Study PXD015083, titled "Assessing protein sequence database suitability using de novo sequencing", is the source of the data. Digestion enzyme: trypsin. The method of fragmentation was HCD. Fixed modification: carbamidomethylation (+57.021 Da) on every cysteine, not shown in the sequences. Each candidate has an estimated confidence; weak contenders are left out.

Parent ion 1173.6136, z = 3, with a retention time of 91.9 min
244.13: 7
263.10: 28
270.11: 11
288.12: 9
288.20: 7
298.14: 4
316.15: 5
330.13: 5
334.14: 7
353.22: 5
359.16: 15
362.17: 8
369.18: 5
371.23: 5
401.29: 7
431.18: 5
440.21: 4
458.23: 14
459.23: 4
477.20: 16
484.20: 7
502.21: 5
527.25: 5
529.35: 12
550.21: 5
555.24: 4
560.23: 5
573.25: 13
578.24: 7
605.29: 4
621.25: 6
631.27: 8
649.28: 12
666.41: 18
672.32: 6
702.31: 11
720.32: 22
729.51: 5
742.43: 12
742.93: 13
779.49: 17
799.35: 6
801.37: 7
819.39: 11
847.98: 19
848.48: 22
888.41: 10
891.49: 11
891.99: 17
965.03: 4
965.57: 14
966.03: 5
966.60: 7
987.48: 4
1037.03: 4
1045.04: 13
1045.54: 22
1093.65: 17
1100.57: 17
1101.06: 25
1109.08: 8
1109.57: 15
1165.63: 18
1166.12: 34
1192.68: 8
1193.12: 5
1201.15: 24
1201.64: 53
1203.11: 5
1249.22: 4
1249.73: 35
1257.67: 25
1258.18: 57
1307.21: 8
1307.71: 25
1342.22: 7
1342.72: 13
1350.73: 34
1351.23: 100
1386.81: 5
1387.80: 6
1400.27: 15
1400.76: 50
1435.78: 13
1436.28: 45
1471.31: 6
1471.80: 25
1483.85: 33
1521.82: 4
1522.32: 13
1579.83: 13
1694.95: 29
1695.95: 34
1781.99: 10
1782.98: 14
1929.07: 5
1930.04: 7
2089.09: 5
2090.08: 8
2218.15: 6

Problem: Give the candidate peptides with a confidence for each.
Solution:
1. FDVDTAAVSVLALQCFSPNPHGVQSVLHQILR, 0.99

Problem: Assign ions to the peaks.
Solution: {"288.20": "y2 +LR", "401.29": "y3 +I", "529.35": "y4 +Q", "666.41": "y5 +H", "779.49": "y6 +L", "1093.65": "y9 +QSV", "1249.73": "y11 +GV", "1386.81": "y12 +H", "1483.85": "y13 +P", "742.43": "y13(2+)", "1694.95": "y15 +PN", "847.98": "y15(2+)", "1781.99": "y16 +S", "891.49": "y16(2+)", "1929.07": "y17 +F", "965.03": "y17(2+)", "2089.09": "y18 +C", "1045.04": "y18(2+)", "1109.08": "y19(2+) +Q", "1165.63": "y20(2+) +L", "1201.15": "y21(2+) +A", "1257.67": "y22(2+) +L", "1307.21": "y23(2+) +V", "1350.73": "y24(2+) +S", "1400.27": "y25(2+) +V", "1435.78": "y26(2+) +A", "1471.31": "y27(2+) +A", "1521.82": "y28(2+) +T", "263.10": "b2 +FD", "362.17": "b3 +V", "477.20": "b4 +D", "578.24": "b5 +T", "649.28": "b6 +A", "720.32": "b7 +A", "819.39": "b8 +V", "1342.22": "y24-NH3(2+)", "560.23": "b5-H2O", "631.27": "b6-H2O", "702.31": "b7-H2O", "801.37": "b8-H2O", "888.41": "b9-H2O", "987.48": "b10-H2O", "1100.57": "b11-H2O", "244.13": "internal TAA", "270.11": "internal DTA-H2O", "288.12": "internal DTA", "298.14": "internal VDT-H2O", "316.15": "internal VDT", "330.13": "internal DVD", "359.16": "internal DTAA", "371.23": "internal SVLA", "431.18": "internal DVDT", "742.93": "y13(2+) M+1", "848.48": "y15(2+) M+1", "891.99": "y16(2+) M+1", "1045.54": "y18(2+) M+1", "1109.57": "y19(2+) M+1", "1258.18": "y22(2+) M+1", "1342.72": "y24-NH3(2+) M+1", "1351.23": "y24(2+) M+1", "1400.76": "y25(2+) M+1", "1522.32": "y28(2+) M+1", "1695.95": "y15 M+1", "2090.08": "y18 M+1"}

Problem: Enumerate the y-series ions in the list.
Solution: y2, y3, y4, y5, y6, y9, y11, y12, y13, y15, y16, y17, y18, y19, y20, y21, y22, y23, y24, y25, y26, y27 and y28.

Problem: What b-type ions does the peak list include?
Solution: b2, b3, b4, b5, b6, b7 and b8.